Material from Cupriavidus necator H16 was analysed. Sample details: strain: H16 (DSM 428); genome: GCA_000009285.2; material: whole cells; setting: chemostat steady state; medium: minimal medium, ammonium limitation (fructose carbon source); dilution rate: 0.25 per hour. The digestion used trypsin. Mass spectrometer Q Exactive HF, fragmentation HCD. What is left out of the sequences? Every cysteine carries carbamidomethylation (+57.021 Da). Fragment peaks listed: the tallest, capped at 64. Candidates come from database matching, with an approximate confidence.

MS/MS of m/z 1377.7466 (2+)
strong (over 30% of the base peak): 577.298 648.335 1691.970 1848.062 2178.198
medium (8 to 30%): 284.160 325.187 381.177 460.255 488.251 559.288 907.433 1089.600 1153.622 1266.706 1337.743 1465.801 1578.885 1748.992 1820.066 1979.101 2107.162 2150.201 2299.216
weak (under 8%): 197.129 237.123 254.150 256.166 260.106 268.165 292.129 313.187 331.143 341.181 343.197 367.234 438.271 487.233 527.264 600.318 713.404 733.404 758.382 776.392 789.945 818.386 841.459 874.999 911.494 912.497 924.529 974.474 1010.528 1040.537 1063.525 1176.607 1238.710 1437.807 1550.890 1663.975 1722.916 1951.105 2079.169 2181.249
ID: ALASIPSRDELIAQLLGVMQAPVSGFA
Match probability: 50%
Close rivals: ALASIPSRDELLAQLLGVMQAPVSGFA (confidence 50%)
Assignments for the first candidate: 577.298: y6; 2178.198: b21; 1848.062: b18; 1691.970: b16; 648.335: y7; 1266.706: b12; 2107.162: b20; 1578.885: b15; 1465.801: b14; 1979.101: b19; 1337.743: b13; 1820.066: a18; 2150.201: a21; 907.433: y9; 488.251: internal-PVSGF; 2299.216: y22; 1153.622: b11; 325.187: b4-H2O; 1748.992: b17; 284.160: internal-PVS; 381.177: y4; 559.288: y6-H2O; 1089.600: b21²⁺; 1663.975: a16; 789.945: b15²⁺; 733.404: b14²⁺; 1238.710: a12; 1550.890: a15; 292.129: internal-SGF; 341.181: internal-PVSG; 1040.537: b10; 438.271: b5-H2O; 331.143: internal-MQA; 776.392: y8; 343.197: b4; 197.129: internal-PV; 874.999: b17²⁺; 1063.525: y11; 260.106: internal-MQ; 2079.169: a20; 1951.105: a19; 758.382: y8-H2O; 911.494: b9; 237.123: y2; 1176.607: y12; 313.187: internal-IAQ; 1437.807: a14; 256.166: b3; 924.529: b18²⁺; 268.165: internal-APV